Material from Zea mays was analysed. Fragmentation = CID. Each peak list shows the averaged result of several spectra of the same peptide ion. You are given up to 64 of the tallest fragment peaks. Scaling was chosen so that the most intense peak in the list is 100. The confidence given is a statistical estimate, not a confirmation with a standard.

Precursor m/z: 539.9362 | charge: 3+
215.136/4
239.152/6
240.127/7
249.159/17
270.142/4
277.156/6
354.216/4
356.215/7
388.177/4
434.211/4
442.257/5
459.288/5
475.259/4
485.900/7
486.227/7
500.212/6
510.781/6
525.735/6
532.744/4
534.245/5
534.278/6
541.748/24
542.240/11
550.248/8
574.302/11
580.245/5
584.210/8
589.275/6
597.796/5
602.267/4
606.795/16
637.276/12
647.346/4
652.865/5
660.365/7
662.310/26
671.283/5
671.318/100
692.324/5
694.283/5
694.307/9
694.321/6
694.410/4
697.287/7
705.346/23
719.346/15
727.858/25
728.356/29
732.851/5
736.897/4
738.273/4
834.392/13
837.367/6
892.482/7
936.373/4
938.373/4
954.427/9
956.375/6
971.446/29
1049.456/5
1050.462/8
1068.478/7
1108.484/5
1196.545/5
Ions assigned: 459.288 [y4]; 574.302 [y5 +D]; 705.346 [y6 +M]; 834.392 [y7 +E]; 971.446 [y8 +H]; 486.227 [y8^2]; 550.248 [y9^2 +Q]; 606.795 [y10^2 +L]; 671.318 [y11^2 +E]; 727.858 [y12^2 +L]; 277.156 [b2 +YL]; 580.245 [b9^2]; 442.257 [y4-NH3]; 954.427 [y8-NH3]; 541.748 [y9-NH3^2]; 597.796 [y10-H2O^2]; 662.310 [y11-H2O^2]; 719.346 [y12-NH3^2]; 388.177 [b3-H2O]; 249.159 [a2]; 534.245 [parent-NH3^3]; 356.215 [internal LEL]; 542.240 [y9-NH3^2 13C]; 728.356 [y12^2 13C]
Peptide matches:
* YLELQHEMDALQK (confidence 99%)
Modified residues: none
Molecular formula: C71H112N18O23S
Matched intensity: 64%
Backbone bonds with an ion: 9 of 12